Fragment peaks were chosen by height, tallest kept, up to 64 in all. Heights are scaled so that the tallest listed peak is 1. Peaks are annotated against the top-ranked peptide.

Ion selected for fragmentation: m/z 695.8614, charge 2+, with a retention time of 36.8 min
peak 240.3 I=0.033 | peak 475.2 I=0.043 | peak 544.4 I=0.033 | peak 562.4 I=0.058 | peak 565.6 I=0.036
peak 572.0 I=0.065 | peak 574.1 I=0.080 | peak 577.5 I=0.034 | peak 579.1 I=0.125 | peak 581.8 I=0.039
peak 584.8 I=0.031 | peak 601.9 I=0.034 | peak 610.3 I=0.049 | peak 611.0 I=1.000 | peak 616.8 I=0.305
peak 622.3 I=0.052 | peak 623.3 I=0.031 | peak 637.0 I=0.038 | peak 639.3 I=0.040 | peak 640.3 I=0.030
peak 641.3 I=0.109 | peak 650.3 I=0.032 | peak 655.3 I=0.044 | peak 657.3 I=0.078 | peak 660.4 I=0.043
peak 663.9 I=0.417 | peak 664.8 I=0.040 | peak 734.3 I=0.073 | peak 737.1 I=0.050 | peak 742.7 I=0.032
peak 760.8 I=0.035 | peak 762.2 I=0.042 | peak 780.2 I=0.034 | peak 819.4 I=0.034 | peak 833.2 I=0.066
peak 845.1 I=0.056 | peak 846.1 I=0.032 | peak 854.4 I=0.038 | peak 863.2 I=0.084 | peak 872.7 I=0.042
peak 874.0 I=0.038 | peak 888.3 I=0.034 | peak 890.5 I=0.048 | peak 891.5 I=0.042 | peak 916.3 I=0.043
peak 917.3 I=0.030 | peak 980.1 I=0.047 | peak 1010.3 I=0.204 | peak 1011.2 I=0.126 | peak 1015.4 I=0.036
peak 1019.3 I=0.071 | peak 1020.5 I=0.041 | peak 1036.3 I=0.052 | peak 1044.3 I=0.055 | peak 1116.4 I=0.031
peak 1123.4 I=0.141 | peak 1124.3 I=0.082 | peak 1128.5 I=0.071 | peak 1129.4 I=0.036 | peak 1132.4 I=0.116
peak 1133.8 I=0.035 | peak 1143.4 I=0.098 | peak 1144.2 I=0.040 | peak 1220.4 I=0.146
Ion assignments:
  475.2 y4
  574.1 y5 +V
  734.3 y6 +C[+57.0215]
  863.2 y7 +E
  1010.3 y8 +M[+15.9949]
  1123.4 y9 +L
  1220.4 y10 +P
  611.0 y10 2+
  916.3 b7
  1044.3 b8 +Q
  1143.4 b9 +V
  888.3 a7
  917.3 b7 M+1
  1011.2 y8 M+1
  1124.3 y9 M+1
Peptide: [+57.0215]-LPLM[+15.9949]EC[+57.0215]VQVTK
Estimated probability: 85%
Alternatives: none close
PTMs: carbamidomethylation on the N-terminus, oxidation on M4 and carbamidomethylation on C6
Precursor error: +6.2 ppm
Cleavages seen: 9 of 10
Stretches of unproven order: T10-K11

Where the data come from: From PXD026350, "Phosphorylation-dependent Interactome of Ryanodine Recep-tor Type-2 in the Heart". The sample was obtained from Mus musculus. Sample details: material: heart ventricle lysate. Proteins were subjected to digestion with trypsin. Measured on LTQ Orbitrap Discovery (CID). Expect fragment mass errors of up to 0.5 m/z.